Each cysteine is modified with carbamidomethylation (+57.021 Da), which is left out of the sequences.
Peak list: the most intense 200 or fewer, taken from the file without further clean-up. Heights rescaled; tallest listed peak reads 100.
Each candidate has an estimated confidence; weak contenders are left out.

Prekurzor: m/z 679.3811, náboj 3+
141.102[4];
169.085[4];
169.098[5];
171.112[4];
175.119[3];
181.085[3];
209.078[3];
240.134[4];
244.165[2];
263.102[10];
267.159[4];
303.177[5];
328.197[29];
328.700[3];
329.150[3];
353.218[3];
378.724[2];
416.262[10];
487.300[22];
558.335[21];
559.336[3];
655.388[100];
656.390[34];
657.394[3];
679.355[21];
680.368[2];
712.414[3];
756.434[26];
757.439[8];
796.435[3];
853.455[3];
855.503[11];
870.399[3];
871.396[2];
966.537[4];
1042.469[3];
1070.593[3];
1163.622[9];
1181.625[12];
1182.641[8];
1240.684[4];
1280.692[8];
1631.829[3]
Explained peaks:
y1	175.12
y3	303.18
y4	416.26
y5	487.30
y6	558.34
y7	655.39
y7++	328.20
y8	756.43
y8++	378.72
y9	855.50
y12	1070.59
b2	263.10
b7	796.44
b8	853.46
b9	966.54
b12	1181.63
b13	1280.69
b12-H2O	1163.62
internal PA-CO	141.10
internal PA	169.10
internal LG	171.11
internal PAA	240.13
internal PAAL	353.22
y7++ 13C	328.70
y6 13C	559.34
y7 13C	656.39
y7 13C2	657.39
y8 13C	757.44
Peptide: FDLGLLHGLGSAVTPAALAGR (confidence 0.99)
Modified residues: none | Molecular formula: C92H150N26O26 | Monoisotopic mass: 2035.1215 Da | Error: +0.0 ppm | Cleavages seen: 12 of 20 | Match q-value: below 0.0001 | Protein: Alpha-2-macroglobulin domain-containing protein (CHLRE_16g677765v5, A0A2K3CVV8) | Organism: Chlamydomonas reinhardtii | Precursor neutral mass: 2035.121 Da | Order not shown by the fragments: F1-D2, L3-H7, G10-A12, A19-G20

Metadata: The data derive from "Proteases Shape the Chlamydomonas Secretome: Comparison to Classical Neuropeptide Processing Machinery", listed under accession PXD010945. The biological source of the sample is Chlamydomonas reinhardtii. Conditions of this sample: material: soluble secretome of mating gametes; extract: SDS-PAGE gel slice, tryptic digest. The enzyme used for digestion was trypsin. Spectrometer: Orbitrap Fusion.